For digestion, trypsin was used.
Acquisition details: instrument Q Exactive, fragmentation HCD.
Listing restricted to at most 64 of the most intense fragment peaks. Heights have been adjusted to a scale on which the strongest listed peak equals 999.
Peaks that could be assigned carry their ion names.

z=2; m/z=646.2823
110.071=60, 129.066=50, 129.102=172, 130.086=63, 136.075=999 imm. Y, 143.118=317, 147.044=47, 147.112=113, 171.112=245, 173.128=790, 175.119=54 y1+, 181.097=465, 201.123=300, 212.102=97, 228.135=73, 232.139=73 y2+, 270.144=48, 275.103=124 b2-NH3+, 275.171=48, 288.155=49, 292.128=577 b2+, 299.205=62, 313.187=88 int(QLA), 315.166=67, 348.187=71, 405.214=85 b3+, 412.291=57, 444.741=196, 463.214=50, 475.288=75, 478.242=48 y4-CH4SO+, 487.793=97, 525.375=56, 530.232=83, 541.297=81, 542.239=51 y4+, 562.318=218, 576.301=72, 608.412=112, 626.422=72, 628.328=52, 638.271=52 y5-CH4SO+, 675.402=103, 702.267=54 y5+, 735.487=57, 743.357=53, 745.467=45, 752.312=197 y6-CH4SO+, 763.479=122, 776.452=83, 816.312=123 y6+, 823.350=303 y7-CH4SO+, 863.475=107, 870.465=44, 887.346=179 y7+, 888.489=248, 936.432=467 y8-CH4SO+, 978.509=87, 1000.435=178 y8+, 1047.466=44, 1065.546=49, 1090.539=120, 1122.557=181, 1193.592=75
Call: YQLANC(+57.02)YM(+15.99)GR
How sure: high, 99%
Molecular formula: C54H82N16O17S2 | Precursor error: +1.2 ppm | Cleavages seen: 7 of 9 | Neutral mass: 1290.550 Da | Order taken from the database: Y1-Q2, Y7-M8